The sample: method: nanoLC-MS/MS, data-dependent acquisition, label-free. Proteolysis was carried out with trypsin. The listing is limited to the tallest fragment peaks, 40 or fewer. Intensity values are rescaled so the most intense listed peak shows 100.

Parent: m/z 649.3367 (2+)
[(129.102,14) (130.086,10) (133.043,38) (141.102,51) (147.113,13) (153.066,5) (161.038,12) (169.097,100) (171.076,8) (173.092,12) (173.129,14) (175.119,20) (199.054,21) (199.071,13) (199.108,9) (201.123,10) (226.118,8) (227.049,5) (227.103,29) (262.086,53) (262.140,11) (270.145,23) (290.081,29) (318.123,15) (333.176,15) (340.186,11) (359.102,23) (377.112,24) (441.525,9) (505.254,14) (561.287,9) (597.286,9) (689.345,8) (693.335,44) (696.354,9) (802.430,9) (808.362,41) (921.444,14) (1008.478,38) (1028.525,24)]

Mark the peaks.
147.113  y1
262.140  y2
333.176  y3
561.287  y5
689.345  y6
802.430  y7
1028.525  y9
169.097  b2
270.145  b3
129.102  y1-H2O
130.086  y1-NH3
141.102  a2
340.186  int. PEI
597.286  int. PEIQE
696.354  int. PEIQEV

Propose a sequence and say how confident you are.
1) PATPEIQEVADK	0.99

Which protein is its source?
Cystatin-A (Csta, P01039), residues 17 to 28.

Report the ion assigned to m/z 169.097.
You are looking at b2 at m/z 169.097, which corresponds to the first 2 residues (PA), charge 1+.

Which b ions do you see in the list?
b2 and b3.

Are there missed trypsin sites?
No.